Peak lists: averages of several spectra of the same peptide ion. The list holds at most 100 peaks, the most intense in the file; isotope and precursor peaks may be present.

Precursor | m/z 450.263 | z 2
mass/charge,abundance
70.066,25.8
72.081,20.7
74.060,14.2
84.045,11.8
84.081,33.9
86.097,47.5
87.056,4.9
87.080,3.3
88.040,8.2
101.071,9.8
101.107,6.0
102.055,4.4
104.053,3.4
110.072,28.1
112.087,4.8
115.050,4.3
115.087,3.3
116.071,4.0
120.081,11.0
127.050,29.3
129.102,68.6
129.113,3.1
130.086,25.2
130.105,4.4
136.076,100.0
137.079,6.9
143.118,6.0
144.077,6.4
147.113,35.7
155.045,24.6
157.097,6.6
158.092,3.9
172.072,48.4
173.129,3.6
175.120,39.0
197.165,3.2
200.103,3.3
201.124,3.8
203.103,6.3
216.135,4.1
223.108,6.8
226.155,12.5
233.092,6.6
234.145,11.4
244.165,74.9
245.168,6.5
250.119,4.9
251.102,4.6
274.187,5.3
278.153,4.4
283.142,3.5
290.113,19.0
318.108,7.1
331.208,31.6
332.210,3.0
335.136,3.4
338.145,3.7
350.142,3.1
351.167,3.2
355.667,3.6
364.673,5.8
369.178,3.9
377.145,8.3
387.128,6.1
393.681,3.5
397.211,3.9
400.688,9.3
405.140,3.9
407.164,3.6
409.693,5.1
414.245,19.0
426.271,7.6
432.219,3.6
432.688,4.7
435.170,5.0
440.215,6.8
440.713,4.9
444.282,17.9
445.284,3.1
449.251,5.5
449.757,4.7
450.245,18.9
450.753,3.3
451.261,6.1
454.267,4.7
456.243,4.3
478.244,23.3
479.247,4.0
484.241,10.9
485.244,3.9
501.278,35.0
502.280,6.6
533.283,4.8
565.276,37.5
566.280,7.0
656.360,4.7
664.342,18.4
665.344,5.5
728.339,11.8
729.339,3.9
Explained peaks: 147.113 y1 +K | 244.165 y2 +P | 456.243 y4 +PD | 203.103 b2 +TT | 444.282 b4 +KL | 656.360 b6 +PD | 129.102 y1-18 | 130.086 y1-17 | 226.155 y2-18 | 426.271 b4-18 | 74.060 a1 | 454.267 internal KLPD | 70.066 P immonium | 84.081 K-17 immonium | 86.097 L/I immonium | 88.040 D immonium | 101.107 K immonium | 130.105 y1-18 13C | 245.168 y2 13C | 445.284 b4 13C
Best match: TTKLPDPK (prob. 99%)
Mods: none | Elemental formula: C40H70N10O13 | Bonds covered: 4 of 7 | From protein: UDP-N-acetylenolpyruvoylglucosamine reductase (murB, P08373) | Protein positions: 215-222 | Protein's organism: Escherichia coli | Order taken from the database: K3-L4, P5-D6

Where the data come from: Material from Escherichia coli was analysed. Spectra were acquired by HCD fragmentation.